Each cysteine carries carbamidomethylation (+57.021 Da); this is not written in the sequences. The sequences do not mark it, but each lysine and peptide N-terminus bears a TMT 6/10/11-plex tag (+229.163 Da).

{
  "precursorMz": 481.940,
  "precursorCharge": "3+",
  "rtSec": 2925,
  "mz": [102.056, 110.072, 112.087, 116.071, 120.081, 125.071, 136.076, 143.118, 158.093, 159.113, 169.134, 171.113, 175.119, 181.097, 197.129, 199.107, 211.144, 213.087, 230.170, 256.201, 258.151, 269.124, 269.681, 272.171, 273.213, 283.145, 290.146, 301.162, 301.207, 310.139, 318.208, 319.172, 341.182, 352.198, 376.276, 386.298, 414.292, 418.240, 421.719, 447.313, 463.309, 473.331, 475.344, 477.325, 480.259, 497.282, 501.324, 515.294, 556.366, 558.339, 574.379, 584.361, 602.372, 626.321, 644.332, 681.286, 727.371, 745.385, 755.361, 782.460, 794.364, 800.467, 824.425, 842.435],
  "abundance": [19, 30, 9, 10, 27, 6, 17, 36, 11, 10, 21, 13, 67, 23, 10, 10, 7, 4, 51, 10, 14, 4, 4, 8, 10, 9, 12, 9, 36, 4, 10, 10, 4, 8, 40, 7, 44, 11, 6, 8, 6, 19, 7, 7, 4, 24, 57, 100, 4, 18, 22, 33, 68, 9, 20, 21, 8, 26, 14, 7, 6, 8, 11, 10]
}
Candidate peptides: unassigned

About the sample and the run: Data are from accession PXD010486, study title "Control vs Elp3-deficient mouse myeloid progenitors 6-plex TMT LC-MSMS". Organism of origin: Mus musculus. The study asks how loss of the tRNA-modifying Elongator subunit Elp3 changes the proteome of mouse bone marrow myeloid progenitors. Three pooled control (Elp3fl/fl) and three Elp3-deficient (Elp3fl/fl vav-iCre) samples were labelled with TMT 6-plex, combined and analysed together. The protein sample was treated with trypsin for digestion. These spectra were measured on Q Exactive.